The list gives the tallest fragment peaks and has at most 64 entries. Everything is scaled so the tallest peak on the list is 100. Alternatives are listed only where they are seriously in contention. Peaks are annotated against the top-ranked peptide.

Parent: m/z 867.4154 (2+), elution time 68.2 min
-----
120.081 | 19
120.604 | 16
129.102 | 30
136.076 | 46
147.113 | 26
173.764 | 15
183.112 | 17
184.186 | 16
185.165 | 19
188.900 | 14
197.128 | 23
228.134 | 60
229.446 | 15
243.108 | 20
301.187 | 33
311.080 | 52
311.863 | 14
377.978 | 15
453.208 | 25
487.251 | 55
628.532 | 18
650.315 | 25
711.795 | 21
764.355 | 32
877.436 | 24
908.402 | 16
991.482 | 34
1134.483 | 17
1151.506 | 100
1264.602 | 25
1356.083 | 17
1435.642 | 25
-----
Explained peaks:
- y1-18, 129.102
- imm. Y, 136.076
- y1, 147.113
- b2, 228.134
- internal-NAG, 243.108
- y3, 301.187
- b5-17, 453.208
- y5, 487.251
- y6, 650.315
- y7, 764.355
- y8, 877.436
- y9, 991.482
- y10-17, 1134.483
- y10, 1151.506
- y11, 1264.602
- y13, 1435.642
Top candidate: LNAGNLC(cam)NLNYGEGPK (confidence 99%)
PTMs: carbamidomethylation on C7
Molecular formula: C73H116N22O25S
Theoretical neutral mass: 1732.8203 Da
Mass error: -2.3 ppm
Intensity explained: 65%
Backbone bonds with an ion: 11 of 15
Source protein: Sorting and assembly machinery component 50 homolog (SAMM50, Q9Y512)
Residues: 397-412
Taxon: Homo sapiens
Neutral mass: 1732.816 Da
Peptide ends: one end was not made by the enzyme
Residues whose order the peaks leave open: L1-N2, G4-N5, G12-E13, G14-P15

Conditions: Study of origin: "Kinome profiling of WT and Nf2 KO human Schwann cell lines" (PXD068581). organism=Homo sapiens. Kinome profiling of an immortalized human Schwann cell line (02.3 2lambda) comparing a control line with three NF2 knockout clones generated by CRISPR-Cas9, to find kinases altered by NF2 loss in schwannoma models. Kinases were enriched by multiplexed inhibitor beads and measured by LC-MS/MS. Recorded for this sample: strain: hTERT ipn02.3 2lambda Schwann cell line; material: cultured Schwann cells; genotype: NF2 knockout; clone: NF2 knockout clone 3; medium: DMEM with 10% fetal bovine serum; extract: multiplexed kinase inhibitor bead (MIB) enrichment. Protein cleavage by trypsin. MS/MS on Q Exactive HF, fragmentation by HCD.